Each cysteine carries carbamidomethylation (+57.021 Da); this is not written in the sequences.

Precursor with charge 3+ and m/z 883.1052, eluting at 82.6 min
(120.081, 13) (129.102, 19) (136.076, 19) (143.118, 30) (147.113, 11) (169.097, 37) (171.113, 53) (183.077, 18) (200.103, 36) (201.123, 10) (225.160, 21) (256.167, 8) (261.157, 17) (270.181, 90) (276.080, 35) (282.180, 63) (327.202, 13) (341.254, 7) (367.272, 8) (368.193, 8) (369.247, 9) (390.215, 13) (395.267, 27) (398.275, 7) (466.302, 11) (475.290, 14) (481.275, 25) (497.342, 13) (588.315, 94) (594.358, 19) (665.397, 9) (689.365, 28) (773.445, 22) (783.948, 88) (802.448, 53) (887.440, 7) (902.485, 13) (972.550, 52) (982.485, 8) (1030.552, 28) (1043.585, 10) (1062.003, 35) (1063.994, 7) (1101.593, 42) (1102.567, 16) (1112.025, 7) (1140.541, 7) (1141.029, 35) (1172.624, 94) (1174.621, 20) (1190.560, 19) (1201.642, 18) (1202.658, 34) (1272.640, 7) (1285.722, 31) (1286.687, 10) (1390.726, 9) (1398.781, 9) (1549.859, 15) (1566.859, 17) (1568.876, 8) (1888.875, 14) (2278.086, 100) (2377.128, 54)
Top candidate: GLVVGVYADEEDKNDAGILTPTGWK
Posterior probability: 0.90
Other contenders: -
Modifications: none
Molecular formula: C118H183N29O40
Calculated mass: 2646.3177 Da
Precursor error: -9.0 ppm
Protein: Cytosol aminopeptidase (S-Lap2, Q9VSM7)
Residues the ladder does not order: G1-L2, G5-V6, Y7-A8, E10-K13, N14-D15, G17-I18, P21-T22, G23-W24
Explained peaks: 129.102 is y1-H2O, 136.076 is imm. Y, 143.118 is a2, 147.113 is y1, 171.113 is b2, 256.167 is int(VVG), 270.181 is b3, 341.254 is a4, 369.247 is b4, 390.215 is y3, 588.315 is y5, 689.365 is y6, 802.448 is y7, 887.440 is y16++, 972.550 is y9, 1043.585 is y10, 1062.003 is y19++, 1272.640 is y12, 1888.875 is y17
Further peaks fit a co-eluting peptide: AQPALIAAQEALNTLNK [z=2] - 200.103 is b2, 261.157 is y2, 368.193 is b4, 475.290 is y4, 481.275 is b5, 594.358 is b6, 665.397 is b7, 1030.552 is y9, 1101.593 is y10, 1172.624 is y11

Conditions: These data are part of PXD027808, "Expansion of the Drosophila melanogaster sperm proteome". Sample from Drosophila melanogaster. Recorded for this sample: strain: w1118; material: sperm from seminal vesicles; time: 7 days old; medium: cornmeal medium. Enzymatic digestion was performed using trypsin. The mass spectrometer used for acquisition was Q Exactive.